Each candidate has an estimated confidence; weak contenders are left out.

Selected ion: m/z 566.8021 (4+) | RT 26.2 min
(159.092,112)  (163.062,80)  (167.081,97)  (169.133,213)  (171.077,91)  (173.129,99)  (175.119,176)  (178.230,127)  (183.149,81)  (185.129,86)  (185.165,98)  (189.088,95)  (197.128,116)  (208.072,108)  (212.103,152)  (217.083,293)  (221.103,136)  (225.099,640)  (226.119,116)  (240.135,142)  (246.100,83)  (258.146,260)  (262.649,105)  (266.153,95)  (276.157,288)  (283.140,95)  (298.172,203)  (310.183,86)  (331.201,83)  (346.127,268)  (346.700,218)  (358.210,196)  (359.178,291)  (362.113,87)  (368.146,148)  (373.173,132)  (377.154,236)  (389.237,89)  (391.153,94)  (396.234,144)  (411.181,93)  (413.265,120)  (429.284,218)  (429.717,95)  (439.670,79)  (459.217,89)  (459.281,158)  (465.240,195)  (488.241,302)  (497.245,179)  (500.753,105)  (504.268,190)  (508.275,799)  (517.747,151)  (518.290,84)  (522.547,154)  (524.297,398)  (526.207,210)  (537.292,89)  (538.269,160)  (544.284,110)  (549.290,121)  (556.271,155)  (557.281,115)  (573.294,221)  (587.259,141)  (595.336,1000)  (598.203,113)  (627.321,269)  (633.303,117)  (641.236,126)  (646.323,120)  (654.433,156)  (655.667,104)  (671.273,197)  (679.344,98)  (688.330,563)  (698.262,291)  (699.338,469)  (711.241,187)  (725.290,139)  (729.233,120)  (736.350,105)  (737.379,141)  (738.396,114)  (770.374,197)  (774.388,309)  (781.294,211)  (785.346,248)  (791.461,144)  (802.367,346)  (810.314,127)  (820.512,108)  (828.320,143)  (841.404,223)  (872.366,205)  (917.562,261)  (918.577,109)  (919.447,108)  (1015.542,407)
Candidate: ARPAQAPVSEELPPS[Phospho]PKPGKK
Confidence: 99%
Modified residues: phosphorylation on S15
Elemental formula: C97H163N28O32P
Theoretical neutral mass: 2263.1726 Da
Precursor error: +3.0 ppm
Explained intensity: 28%
Bonds covered: 9 of 20
Protein: WASH complex subunit 2 (Washc2, Q6PGL7)
Residues: 374-394
Organism: Mus musculus
Observed mass: 2263.179 Da
Stretches of unproven order: A1-A4, S9-E10, E11-L12, P13-S15, P16-K17, P18-K21
Fragment annotation: {"y4": 429.284, "y6": 654.433, "y9": 1015.542, "y9++": 508.275, "y13++": 737.379, "b4": 396.234, "b5": 524.297, "b5++": 262.649, "b6": 595.336, "b6++": 298.172, "b7++": 346.700, "b8": 791.461, "b10++": 504.268, "y8-H3PO4": 820.512, "y9-H3PO4": 917.562, "y9-H3PO4++": 459.281, "int(SEE)": 346.127, "int(PPS[Phospho])": 362.113, "int(PPS[Phospho]PK)": 587.259}

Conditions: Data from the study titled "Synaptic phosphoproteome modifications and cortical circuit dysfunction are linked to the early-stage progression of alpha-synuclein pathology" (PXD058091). Sample: Mus musculus. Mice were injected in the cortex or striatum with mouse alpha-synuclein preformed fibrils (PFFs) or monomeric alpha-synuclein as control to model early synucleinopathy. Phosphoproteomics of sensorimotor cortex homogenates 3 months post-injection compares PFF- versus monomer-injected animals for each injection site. Protease used: trypsin. The instrument in this experiment was Orbitrap Fusion Lumos; ions were fragmented by HCD.